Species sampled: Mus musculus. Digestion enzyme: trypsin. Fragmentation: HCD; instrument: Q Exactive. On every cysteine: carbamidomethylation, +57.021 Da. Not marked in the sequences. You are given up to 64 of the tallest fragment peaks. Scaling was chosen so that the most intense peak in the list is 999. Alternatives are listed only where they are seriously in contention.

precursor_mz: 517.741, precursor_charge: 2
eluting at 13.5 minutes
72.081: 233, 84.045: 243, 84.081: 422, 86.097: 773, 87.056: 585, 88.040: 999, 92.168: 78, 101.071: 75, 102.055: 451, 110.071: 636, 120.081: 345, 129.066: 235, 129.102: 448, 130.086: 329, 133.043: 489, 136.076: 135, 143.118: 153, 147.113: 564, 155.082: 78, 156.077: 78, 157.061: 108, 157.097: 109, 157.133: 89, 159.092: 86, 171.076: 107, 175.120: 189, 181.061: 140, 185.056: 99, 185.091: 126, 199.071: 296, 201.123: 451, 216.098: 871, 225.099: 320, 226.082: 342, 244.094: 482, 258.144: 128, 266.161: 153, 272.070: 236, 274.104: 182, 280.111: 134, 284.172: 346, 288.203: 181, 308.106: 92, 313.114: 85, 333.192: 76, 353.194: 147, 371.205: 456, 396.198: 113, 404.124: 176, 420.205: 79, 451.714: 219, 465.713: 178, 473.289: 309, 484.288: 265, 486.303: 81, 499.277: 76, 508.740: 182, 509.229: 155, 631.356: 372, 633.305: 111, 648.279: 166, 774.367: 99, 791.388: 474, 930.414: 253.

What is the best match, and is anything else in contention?
  NECFLSHK | high

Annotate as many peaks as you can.
84.045 imm. E-H2O
84.081 imm. K-NH3
86.097 imm. L/I
87.056 a1
102.055 imm. E
110.071 imm. H
120.081 imm. F
129.102 y1-H2O
130.086 y1-NH3
133.043 imm. C(cam)
147.113 y1
201.123 int(LS)
216.098 a2
225.099 int(SH)
226.082 b2-H2O
244.094 b2
266.161 y2-H2O
280.111 int(CF-CO)
284.172 y2
308.106 int(CF)
353.194 y3-H2O
371.205 y3
396.198 y6++
404.124 b3
451.714 y7-H2O++
484.288 y4
508.740 precursor-H2O++
509.229 precursor-NH3++
631.356 y5
774.367 y6-NH3
791.388 y6

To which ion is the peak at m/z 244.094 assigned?
m/z 244.094 represents b2, namely the first 2 residues (NE), charge 1+.